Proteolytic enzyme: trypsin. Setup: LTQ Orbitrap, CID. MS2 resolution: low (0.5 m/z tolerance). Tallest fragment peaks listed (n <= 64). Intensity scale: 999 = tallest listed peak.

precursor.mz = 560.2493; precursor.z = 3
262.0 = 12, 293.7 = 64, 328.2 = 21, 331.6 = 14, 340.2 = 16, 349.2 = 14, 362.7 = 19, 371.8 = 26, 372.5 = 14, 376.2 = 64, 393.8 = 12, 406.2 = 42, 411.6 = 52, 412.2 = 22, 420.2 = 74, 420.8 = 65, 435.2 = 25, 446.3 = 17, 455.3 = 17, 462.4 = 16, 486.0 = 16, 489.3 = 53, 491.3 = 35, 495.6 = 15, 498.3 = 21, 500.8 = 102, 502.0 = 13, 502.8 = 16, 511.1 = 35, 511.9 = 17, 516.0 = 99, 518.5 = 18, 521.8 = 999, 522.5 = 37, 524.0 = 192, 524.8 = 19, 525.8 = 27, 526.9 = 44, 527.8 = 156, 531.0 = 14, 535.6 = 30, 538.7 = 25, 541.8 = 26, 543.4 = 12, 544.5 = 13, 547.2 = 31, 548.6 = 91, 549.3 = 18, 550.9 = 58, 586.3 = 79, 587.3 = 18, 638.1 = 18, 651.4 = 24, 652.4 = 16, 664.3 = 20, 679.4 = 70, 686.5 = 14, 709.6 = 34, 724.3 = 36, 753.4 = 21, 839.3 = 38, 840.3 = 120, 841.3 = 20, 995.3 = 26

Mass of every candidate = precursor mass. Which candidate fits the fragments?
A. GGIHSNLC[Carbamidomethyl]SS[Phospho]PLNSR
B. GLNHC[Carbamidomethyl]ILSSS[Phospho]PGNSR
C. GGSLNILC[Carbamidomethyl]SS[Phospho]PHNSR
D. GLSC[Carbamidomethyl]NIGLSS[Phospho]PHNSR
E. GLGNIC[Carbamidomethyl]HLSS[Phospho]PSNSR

A
Matched b and y ions: 16 for A, 7 for B, 5 for C, 5 for D and 5 for E.

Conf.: good, 95%
Explained peaks: 376.2: y3 | 489.3: y4 | 586.3: y5 | 293.7: y5^2+ | 753.4: y6 | 840.3: y7 | 500.8: y8^2+ | 679.4: b7 | 839.3: b8 | 420.2: b8^2+ | 328.2: y6-H3PO4^2+ | 371.8: y7-H3PO4^2+ | 498.3: b10-H3PO4^2+ | 548.6: y9-H2O^2+ or y9-NH3^2+ | 527.8: precursor-H3PO4^3+ | 587.3: y5 isotope | 841.3: y7 isotope